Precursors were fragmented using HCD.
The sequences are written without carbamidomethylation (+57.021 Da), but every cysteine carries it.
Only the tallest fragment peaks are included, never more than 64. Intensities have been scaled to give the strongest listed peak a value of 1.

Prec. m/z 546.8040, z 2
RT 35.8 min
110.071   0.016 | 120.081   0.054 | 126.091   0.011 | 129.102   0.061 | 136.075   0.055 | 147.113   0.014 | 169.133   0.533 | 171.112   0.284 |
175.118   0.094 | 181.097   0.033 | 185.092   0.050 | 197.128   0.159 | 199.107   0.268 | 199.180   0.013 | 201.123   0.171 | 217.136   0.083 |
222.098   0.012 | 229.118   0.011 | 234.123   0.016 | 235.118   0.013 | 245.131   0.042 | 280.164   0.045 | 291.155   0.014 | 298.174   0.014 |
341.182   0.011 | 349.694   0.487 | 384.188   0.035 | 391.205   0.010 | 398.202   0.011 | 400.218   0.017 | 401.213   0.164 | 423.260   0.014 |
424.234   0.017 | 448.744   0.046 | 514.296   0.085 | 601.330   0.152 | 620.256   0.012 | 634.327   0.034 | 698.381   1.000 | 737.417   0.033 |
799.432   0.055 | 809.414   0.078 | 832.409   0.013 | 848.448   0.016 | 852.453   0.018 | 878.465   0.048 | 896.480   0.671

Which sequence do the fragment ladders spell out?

The precursor has m/z 546.8040 and charge 2+, which gives a neutral mass of 1091.593 Da.

The y series goes from the C-terminus, and its starting value is water plus a proton (19.018):
y1 175.118: +156.100 = R
y3 401.213: +226.095 = tentatively E + P, order unknown
y4 514.296: +113.083 = L/I
y5 601.330: +87.034 = S
y6 698.381: +97.051 = P
y7 799.432: +101.051 = T
y8 896.480: +97.048 = P
From the last y ion to the whole peptide (MH+): 196.12 = tentatively P + V, order unknown

Reading, N- to C-terminus: [196.12]PTPSL[226.095]R (unresolved stretches are given as masses). L = Leu or Ile.

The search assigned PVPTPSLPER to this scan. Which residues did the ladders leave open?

PV accounts for the 196.12 gap (calc. 196.121).
PE accounts for the 226.095 gap (calc. 226.095).
Whole peptide: calculated 1091.598 Da, measured 1091.593.

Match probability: 99%
Fragment matches:
169.133  a2+
171.112  int PT-CO
175.118  y1+
181.097  int PT-H2O
185.092  int PS
197.128  b2+
199.107  int PT
201.123  int SL
280.164  int VPT-H2O
298.174  int VPT
341.182  y6-NH3++
349.694  y6++
384.188  y3-NH3+
400.218  y7++
401.213  y3+
448.744  y8++
514.296  y4+
601.330  y5+
698.381  y6+
799.432  y7+
878.465  y8-H2O+
896.480  y8+